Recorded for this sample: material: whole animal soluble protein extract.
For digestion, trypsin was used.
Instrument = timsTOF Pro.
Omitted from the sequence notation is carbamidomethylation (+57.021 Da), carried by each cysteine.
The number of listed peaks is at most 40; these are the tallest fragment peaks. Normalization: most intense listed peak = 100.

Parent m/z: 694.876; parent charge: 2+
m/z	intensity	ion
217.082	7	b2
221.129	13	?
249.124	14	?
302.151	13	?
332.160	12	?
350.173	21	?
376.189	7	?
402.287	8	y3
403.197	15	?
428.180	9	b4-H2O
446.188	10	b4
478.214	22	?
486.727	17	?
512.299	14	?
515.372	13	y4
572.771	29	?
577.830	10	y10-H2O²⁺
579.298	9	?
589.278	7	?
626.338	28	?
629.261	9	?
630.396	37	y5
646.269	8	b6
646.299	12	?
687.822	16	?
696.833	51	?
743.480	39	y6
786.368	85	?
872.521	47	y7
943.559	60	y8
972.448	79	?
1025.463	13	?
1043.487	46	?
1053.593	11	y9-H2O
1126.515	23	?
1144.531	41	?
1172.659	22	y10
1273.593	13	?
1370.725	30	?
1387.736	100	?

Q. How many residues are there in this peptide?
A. Residues: 12.

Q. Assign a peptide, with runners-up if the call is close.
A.
* TDTQAEIDLVKR (0.99)

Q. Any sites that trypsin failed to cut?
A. Count: 1. Location: after K11.

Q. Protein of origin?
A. C-1-tetrahydrofolate synthase, cytoplasmic (EDS130_LOCUS5869, A0A813U5Y1, Adineta ricciae), residues 762 to 773 (other genes whose proteins hold it: 8).